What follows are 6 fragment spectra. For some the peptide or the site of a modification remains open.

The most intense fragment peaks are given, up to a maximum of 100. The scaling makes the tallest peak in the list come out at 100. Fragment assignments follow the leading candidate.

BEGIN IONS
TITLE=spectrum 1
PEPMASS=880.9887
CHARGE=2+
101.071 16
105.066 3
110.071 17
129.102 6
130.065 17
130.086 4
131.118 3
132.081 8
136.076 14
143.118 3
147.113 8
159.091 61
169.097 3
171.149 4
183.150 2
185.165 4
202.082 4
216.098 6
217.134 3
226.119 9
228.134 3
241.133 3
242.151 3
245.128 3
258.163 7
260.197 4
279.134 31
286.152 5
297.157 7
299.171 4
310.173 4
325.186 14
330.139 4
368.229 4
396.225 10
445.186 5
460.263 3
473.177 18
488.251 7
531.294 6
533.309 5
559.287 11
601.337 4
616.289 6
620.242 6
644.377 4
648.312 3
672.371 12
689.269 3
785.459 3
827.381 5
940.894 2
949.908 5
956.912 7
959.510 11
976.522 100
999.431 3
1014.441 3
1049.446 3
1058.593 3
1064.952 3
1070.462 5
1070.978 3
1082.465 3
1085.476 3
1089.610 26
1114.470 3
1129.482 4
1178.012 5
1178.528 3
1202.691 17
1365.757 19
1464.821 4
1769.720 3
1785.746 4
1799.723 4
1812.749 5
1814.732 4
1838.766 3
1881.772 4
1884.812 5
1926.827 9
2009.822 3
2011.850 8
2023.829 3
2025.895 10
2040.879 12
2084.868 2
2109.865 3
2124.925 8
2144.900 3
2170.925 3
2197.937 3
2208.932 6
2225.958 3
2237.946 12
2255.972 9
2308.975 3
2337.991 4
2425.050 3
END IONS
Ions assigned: -
Interpretation: none found

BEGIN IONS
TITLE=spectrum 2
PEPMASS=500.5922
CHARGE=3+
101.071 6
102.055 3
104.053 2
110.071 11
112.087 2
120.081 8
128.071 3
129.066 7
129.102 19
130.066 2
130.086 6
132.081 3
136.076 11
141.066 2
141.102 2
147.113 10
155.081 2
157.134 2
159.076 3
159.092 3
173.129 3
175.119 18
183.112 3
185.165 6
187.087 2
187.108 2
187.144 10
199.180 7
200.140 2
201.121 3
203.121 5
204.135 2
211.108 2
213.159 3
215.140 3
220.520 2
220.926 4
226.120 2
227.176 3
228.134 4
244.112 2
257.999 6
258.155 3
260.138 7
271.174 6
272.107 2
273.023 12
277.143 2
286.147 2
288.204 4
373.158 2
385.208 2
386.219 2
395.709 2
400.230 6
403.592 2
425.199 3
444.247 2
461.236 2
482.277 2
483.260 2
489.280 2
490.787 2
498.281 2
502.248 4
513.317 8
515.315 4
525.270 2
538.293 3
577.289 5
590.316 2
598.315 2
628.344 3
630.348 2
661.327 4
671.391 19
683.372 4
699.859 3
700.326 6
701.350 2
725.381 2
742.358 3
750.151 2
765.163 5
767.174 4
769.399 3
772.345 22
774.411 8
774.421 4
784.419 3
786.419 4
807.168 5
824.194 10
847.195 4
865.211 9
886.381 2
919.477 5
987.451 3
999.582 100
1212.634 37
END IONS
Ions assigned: 175.119 y1, 400.230 y3, 513.317 y4, 628.344 y5, 919.477 y8, 538.293 y9^2+, 1212.634 y10, 699.859 y11^2+, 425.199 b3, 987.451 b8, 286.147 y2-17, 598.315 y10-17^2+, 661.327 b5-17, 260.138 a2, 101.071 imm. Q, 110.071 imm. H, 112.087 imm. R-17, 159.092 imm. W
Interpretation: TWHRPGHDLPQR
Estimated confidence: 0.98
Mods: none
Monoisotopic mass: 1498.7542 Da
Precursor mass error: +0.4 ppm
Intensity explained: 21%
Bond coverage: 8 of 11

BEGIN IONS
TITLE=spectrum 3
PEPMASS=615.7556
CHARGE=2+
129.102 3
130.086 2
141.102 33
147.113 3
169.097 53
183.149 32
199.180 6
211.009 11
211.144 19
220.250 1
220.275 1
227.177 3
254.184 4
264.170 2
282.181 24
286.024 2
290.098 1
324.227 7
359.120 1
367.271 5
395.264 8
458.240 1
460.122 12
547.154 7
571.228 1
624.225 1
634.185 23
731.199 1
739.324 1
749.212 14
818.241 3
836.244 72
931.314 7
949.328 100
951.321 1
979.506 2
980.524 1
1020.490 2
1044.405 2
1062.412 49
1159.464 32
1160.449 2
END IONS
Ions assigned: -
Interpretation: not identified

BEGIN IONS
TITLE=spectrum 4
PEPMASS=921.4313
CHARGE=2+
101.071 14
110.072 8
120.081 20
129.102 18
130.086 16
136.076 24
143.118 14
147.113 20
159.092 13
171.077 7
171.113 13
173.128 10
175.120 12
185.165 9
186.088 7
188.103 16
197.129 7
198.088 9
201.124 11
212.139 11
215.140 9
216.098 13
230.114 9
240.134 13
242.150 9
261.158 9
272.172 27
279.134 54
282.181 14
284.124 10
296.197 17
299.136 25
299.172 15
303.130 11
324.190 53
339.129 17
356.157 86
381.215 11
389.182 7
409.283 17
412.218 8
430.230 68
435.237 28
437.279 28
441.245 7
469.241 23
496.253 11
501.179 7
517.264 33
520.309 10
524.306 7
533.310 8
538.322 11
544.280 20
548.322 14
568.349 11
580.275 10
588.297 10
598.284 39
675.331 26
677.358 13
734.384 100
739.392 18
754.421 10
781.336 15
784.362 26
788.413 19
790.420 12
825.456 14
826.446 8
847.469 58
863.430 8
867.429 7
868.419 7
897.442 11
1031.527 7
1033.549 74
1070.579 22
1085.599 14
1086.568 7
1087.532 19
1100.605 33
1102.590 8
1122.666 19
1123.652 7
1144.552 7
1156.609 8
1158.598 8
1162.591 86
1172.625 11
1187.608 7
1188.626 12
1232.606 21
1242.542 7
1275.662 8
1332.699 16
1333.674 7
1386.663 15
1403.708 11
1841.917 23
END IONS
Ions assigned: -
Interpretation: no peptide assigned

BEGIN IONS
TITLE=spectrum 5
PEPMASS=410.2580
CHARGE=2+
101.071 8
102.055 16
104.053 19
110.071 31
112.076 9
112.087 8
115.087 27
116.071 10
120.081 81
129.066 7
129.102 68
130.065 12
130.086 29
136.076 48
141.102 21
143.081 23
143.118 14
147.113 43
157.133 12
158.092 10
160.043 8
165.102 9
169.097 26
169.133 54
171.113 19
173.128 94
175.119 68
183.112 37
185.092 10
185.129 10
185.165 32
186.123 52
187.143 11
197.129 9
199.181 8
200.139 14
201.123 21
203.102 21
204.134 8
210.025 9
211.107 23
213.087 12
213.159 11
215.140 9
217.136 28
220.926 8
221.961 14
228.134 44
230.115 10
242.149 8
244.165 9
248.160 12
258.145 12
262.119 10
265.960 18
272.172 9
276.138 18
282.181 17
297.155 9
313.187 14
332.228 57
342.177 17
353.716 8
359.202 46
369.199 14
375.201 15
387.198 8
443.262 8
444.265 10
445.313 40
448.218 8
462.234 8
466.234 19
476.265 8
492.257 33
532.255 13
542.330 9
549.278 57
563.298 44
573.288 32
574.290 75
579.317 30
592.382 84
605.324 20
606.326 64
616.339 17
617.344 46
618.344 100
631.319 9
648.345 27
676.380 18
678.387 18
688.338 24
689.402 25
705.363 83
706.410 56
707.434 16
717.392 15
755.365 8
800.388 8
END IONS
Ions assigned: -
Interpretation: none found

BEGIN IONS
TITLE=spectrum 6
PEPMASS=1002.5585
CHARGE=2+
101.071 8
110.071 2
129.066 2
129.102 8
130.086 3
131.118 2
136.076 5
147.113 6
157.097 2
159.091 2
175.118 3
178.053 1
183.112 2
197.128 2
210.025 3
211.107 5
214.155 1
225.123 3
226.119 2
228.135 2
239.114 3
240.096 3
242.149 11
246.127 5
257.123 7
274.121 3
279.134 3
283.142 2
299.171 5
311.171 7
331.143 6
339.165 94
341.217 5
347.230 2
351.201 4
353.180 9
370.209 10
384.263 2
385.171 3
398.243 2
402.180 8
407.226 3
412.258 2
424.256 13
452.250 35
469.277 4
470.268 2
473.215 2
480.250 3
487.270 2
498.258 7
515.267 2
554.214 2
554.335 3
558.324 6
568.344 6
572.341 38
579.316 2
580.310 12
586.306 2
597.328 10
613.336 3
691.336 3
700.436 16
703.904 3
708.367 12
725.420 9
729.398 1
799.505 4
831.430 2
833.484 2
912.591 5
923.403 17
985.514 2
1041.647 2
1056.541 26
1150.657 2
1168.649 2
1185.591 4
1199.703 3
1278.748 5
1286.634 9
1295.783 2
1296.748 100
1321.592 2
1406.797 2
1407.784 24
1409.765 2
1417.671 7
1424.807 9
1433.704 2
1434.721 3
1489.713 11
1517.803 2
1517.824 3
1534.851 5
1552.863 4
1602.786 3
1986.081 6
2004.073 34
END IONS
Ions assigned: -
Interpretation: not identified

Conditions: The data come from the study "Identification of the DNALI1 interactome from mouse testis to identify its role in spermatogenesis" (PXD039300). This one is from Mus musculus. The proteins had been digested by trypsin. Processing: isotope clusters collapsed and converted to charge 1; other peaks left as measured.